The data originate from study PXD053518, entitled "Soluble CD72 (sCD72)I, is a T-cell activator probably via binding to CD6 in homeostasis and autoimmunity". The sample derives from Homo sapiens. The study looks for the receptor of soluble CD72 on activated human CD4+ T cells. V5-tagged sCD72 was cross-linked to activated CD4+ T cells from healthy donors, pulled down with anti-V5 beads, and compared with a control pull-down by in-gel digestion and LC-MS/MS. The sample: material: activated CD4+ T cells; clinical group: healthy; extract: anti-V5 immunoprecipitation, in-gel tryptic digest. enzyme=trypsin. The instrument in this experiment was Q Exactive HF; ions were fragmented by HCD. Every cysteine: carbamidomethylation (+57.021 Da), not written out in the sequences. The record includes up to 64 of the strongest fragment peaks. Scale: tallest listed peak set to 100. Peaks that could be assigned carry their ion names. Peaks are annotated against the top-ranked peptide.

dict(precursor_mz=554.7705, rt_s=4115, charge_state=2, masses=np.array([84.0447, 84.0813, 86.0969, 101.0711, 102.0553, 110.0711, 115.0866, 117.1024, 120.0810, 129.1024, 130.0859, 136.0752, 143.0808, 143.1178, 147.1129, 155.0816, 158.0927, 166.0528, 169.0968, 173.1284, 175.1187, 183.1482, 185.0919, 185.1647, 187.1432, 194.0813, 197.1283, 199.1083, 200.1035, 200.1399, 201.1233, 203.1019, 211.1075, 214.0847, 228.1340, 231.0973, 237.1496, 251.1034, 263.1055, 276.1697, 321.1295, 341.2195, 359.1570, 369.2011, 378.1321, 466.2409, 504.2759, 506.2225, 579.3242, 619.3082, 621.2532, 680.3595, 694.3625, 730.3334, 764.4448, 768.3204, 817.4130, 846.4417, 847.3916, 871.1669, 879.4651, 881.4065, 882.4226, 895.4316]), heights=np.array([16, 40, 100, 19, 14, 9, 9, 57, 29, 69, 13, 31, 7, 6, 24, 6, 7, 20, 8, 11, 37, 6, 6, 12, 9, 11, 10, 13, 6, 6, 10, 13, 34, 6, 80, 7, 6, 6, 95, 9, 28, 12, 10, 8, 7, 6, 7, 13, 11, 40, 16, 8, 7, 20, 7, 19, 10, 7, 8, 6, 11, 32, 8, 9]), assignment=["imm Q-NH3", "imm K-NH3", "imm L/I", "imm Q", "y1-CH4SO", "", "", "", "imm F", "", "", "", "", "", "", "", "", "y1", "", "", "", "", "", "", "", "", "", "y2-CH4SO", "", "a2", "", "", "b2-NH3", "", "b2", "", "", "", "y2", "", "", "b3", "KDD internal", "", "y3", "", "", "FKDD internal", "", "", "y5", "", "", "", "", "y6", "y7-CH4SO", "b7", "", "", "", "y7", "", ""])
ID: VQLFKDDPM(ox)
Match confidence: 0.98
Chemical formula: C49H77N11O16S; Theoretical neutral mass: 1107.5270 Da; Explained intensity: 50%; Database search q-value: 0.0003; Protein match: Deoxynucleoside triphosphate triphosphohydrolase SAMHD1 (SAMHD1, Q9Y3Z3); Protein's organism: Homo sapiens; Measured neutral mass: 1107.526 Da; Stretches of unproven order: V1-Q2, K5-D6